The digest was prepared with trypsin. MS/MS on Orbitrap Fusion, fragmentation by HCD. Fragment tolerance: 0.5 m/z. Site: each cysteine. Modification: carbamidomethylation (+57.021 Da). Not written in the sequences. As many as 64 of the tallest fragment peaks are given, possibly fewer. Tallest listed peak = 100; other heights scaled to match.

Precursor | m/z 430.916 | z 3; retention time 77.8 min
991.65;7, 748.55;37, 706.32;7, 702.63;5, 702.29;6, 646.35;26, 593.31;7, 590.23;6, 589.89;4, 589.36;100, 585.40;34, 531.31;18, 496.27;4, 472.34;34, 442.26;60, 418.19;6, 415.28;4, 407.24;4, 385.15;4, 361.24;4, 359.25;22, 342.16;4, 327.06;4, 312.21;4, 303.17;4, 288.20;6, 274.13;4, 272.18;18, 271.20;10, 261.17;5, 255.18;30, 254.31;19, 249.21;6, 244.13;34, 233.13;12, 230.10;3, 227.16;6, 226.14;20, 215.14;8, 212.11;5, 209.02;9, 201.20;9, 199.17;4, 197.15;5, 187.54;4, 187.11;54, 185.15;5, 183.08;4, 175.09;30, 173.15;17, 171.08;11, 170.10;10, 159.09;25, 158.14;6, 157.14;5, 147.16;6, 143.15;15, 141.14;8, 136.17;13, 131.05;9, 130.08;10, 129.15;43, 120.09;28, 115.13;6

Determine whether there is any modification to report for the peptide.
No reportable modification.

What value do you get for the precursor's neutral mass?
(m/z − 1.00728) × 3 = 1289.726 Da.

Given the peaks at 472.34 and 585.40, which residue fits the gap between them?
Taking the difference yields 113.06, in agreement with leucine or isoleucine (L/I), residue mass 113.08.

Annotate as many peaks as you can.
175.09 (y1+), 288.20 (y2+), 359.25 (y3+), 472.34 (y4+), 585.40 (y5+), 748.55 (y6+), 991.65 (y8+), 496.27 (y8++), 589.36 (y10++), 171.08 (b2+), 415.28 (b4+), 706.32 (b6+), 157.14 (y1-H2O+), 158.14 (y1-NH3+), 271.20 (y2-NH3+), 143.15 (a2+), 272.18 (a3+ or b5++), 136.17 (imm Y)

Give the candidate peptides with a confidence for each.
IGEDKYLLALR
Confidence: 0.99

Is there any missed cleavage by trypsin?
1; cleavage was missed after K5.

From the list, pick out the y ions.
y1, y2, y3, y4, y5, y6, y8 and y10.